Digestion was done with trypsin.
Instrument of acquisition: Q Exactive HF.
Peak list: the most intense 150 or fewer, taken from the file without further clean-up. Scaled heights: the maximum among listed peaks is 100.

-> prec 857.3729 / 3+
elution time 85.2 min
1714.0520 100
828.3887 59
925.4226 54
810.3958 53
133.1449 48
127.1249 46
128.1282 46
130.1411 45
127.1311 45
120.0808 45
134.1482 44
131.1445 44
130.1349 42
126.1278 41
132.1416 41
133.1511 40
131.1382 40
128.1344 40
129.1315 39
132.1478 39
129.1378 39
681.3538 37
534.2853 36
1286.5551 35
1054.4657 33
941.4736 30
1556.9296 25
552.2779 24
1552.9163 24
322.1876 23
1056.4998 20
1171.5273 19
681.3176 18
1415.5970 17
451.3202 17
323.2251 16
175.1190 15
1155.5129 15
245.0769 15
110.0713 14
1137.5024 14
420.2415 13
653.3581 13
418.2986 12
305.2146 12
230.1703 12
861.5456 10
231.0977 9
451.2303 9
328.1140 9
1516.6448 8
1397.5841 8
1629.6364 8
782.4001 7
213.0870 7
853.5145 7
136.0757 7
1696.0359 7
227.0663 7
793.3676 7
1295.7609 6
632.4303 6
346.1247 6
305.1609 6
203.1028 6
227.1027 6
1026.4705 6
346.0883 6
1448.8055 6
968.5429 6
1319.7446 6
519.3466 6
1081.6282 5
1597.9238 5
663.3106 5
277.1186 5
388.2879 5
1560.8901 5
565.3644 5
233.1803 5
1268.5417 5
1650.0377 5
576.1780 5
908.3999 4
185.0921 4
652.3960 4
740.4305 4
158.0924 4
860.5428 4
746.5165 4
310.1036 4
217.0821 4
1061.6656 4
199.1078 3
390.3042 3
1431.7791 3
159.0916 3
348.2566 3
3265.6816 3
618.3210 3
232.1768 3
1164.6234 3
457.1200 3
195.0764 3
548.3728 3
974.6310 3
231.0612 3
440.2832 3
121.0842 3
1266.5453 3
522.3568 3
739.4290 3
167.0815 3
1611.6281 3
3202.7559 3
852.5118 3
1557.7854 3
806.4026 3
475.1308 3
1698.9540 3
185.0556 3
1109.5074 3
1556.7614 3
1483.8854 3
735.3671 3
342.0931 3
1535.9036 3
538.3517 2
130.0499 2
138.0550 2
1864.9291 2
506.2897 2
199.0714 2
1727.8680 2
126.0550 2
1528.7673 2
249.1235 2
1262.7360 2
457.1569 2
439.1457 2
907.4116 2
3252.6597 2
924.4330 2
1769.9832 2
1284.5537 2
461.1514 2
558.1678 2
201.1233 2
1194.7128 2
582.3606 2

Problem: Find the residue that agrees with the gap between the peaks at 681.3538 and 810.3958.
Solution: Observed difference: 129.0420. Matching residue: glutamate (E). Residue mass: 129.0426.

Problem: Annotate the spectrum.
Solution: 175.12 = y1 +R, 322.19 = y2 +F, 451.23 = y3 +E, 552.28 = y4 +T, 681.32 = y5 +E, 828.39 = y6 +F, 941.47 = y7 +L, 1056.50 = y8 +D, 1171.53 = y9 +D, 1286.56 = y10 +D, 1415.60 = y11 +E, 1516.64 = y12 +T, 420.24 = b1 +(+304.21)-D, 534.29 = b2 +N, 681.35 = b3 +F, 810.40 = b4 +E, 925.42 = b5 +D, 1054.47 = b6 +E, 1155.51 = b7 +T, 1284.55 = b8 +E, 1629.64 = b11 +DDD, 158.09 = y1-NH3, 305.16 = y2-NH3, 663.31 = y5-H2O, 1268.54 = y10-H2O, 1397.58 = y11-H2O, 793.37 = b4-NH3, 907.41 = b5-H2O, 908.40 = b5-NH3, 1137.50 = b7-H2O, 1266.55 = b8-H2O, 1611.63 = b11-H2O, 506.29 = a2, 653.36 = a3, 782.40 = a4, 1026.47 = a6, 203.10 = int(ET-CO), 213.09 = int(ET-H2O), 217.08 = int(ED-CO), 227.07 = int(ED-H2O), 231.06 = int(DD), 231.10 = int(ET), 245.08 = int(ED), 249.12 = int(FE-CO), 277.12 = int(FE), 328.11 = int(DET-H2O), 346.09 = int(DDD), 346.12 = int(DET), 461.15 = int(TEDD), 475.13 = int(EDDD), 120.08 = imm. F, 305.21 = cleaved tag, 126.13 = reporter, 127.12 = reporter, 127.13 = reporter, 128.13 = reporter, 128.13 = reporter, 129.13 = reporter, 129.14 = reporter, 130.13 = reporter, 130.14 = reporter, 131.14 = reporter, 131.14 = reporter, 132.14 = reporter, 132.15 = reporter, 133.14 = reporter, 133.15 = reporter, 134.15 = reporter, 121.08 = imm. F isotope

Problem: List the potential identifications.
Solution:
#1 (+304.21)-DNFEDETEDDDLFETEFR | very strong, 99%

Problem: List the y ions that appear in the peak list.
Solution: y1, y2, y3, y4, y5, y6, y7, y8, y9, y10, y11 and y12.

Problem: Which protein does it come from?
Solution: 5'-3' exoribonuclease 1 (Xrn1, D4ABN8), residues 414 to 431.

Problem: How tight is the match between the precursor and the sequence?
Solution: The theoretical value, m/z 857.3720, yields a relative error of +1.1 ppm.